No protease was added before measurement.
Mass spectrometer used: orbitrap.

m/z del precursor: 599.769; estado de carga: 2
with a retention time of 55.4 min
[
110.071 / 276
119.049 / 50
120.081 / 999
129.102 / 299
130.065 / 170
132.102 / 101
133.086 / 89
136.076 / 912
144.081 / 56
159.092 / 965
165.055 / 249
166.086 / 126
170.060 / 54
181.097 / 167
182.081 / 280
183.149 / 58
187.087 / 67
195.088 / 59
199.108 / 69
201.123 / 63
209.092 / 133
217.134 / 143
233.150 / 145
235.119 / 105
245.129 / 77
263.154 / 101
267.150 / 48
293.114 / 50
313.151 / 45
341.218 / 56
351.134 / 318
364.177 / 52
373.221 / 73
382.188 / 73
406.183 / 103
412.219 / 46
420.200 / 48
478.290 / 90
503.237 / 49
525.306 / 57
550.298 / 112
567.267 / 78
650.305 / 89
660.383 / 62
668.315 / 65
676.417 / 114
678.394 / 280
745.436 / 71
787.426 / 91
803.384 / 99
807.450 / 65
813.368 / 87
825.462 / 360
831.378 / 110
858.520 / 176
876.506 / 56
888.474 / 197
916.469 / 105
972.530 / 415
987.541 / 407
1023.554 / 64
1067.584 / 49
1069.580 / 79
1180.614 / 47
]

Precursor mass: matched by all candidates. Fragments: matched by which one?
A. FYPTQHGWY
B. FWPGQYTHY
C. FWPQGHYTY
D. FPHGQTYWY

D (FPHGQTYWY). Tally of matched b and y ions: 2 for A, 1 for B, 1 for C and 6 for D.

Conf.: confident, 99%
Marked peaks: imm(H) = 110.071; imm(F) = 120.081; imm(Y) = 136.076; imm(W) = 159.092; y1 = 182.081; internal HG = 195.088; a2 = 217.134; internal PH = 235.119; b2 = 245.129; b3-H2O = 364.177; b3 = 382.188; internal PHGQ = 420.200; b5 = 567.267; b6-H2O = 650.305; b6 = 668.315; a7 = 803.384; b7-H2O = 813.368; b7 = 831.378
Likely co-fragmented peptide: EPFFKREVF, 2+, precursor 599.82. Ions: y1 = 166.086; y4 = 550.298; y5 = 678.394; y6 = 825.462; y7 = 972.530; y8 = 1069.580